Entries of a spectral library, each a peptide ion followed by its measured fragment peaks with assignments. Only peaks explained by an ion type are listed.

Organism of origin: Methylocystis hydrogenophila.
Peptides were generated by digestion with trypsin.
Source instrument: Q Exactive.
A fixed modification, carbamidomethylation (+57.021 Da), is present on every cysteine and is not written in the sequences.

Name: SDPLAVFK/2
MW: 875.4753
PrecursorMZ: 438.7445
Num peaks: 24
70.066 50 immonium P
84.081 6 immonium K-17
86.097 7 immonium L/I
120.081 5 immonium F
129.102 11 y(1)-18
130.086 5 y(1)-17
147.113 13 y(1)
171.113 1 int AV
175.071 46 a(2)
183.149 27 int PL-28
203.066 39 b(2)
211.144 14 int PL
276.171 2 y(2)-18
282.181 20 int PLA
284.197 2 int LAV
294.181 16 y(2)
300.118 2 b(3)
337.715 100 y(6)(2+)
381.249 21 int PLAV
393.249 8 y(3)
464.287 34 y(4)
528.320 5 int PLAVF
577.371 23 y(5)
674.424 49 y(6)
Certainty: 99%

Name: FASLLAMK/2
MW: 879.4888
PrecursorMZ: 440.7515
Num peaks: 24
84.081 2 immonium K-17
86.097 8 immonium L/I
104.054 2 immonium M
120.081 100 immonium F
129.102 3 y(1)-18
130.086 2 y(1)-17
147.113 6 y(1)
173.129 3 int SL-28
185.128 1 int LA
191.118 37 a(2)
201.123 3 int SL
219.113 14 b(2)
260.143 1 y(2)-18
278.153 8 y(2)
288.135 1 b(3)-18
306.145 2 b(3)
314.207 5 int SLL
349.190 9 y(3)
385.244 7 int ASLL
462.274 7 y(4)
575.359 3 y(5)
662.390 24 y(6)
715.419 2 y(7)-18
733.427 13 y(7)
Certainty: 99%

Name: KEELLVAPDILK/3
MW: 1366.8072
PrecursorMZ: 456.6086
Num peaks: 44
129.102 20 y(1)-18
130.086 6 y(1)-17
141.102 3 int AP-28
143.118 9 int VA-28
147.113 15 y(1)
169.097 3 int AP
171.113 7 int VA
199.181 4 int LL-28
201.124 2 int DI-28
213.087 32 int PD
227.175 5 int LL
229.118 2 int DI
240.134 7 b(2)-18
242.186 4 y(2)-18
243.134 4 int EL
258.145 14 b(2)
260.197 18 y(2)
284.124 7 int APD
293.184 44 y(5)(2+)
298.177 6 b(5)-18(2+)
326.171 44 int PDI
328.702 7 y(6)(2+)
354.165 2 int EEL-18
356.219 5 int ELL
369.175 4 b(3)-18
372.177 8 int EEL
373.281 15 y(3)
387.186 8 b(3)
397.209 10 int APDI
439.254 12 int PDIL
472.278 5 a(4)
482.259 4 b(4)-18
485.259 3 int EELL
488.309 16 y(4)
500.272 39 b(4)
567.349 3 y(5)-18
585.361 100 y(5)
595.347 6 b(5)-18
613.356 76 b(5)
656.398 47 y(6)
684.430 6 a(6)
694.408 2 b(6)-18
712.424 34 b(6)
755.467 21 y(7)
Certainty: 99%

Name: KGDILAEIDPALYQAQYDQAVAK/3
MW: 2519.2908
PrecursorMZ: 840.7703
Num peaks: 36
200.103 9 int QA
218.150 27 y(2)
282.181 8 int PAL
284.124 6 b(3)-17
292.129 23 int YQ
315.130 7 int DQA
317.219 9 y(3)
363.166 6 int YQA
388.255 10 y(4)
478.192 7 int AQYD
516.315 14 y(5)
526.786 25 b(10)(2+)
552.278 12 y(10)-18(2+)
562.304 12 b(11)(2+)
598.358 14 b(6)
618.848 7 b(12)(2+)
631.342 26 y(6)
727.397 18 b(7)
794.404 44 y(7)
799.926 6 b(15)(2+)
800.426 7 b(15)(2+) M+1
904.449 6 y(8)-18
905.437 25 y(8)-17
922.464 40 y(8)
937.499 9 b(9)-18
955.509 71 b(9)
976.469 14 y(9)-17
993.500 79 y(9)
1103.546 6 y(10)-18
1104.534 19 y(10)-17
1121.559 26 y(10)
1123.599 100 b(11)
1236.685 73 b(12)
1284.623 29 y(11)
1397.702 6 y(12)
1399.748 19 b(13)
Certainty: 99%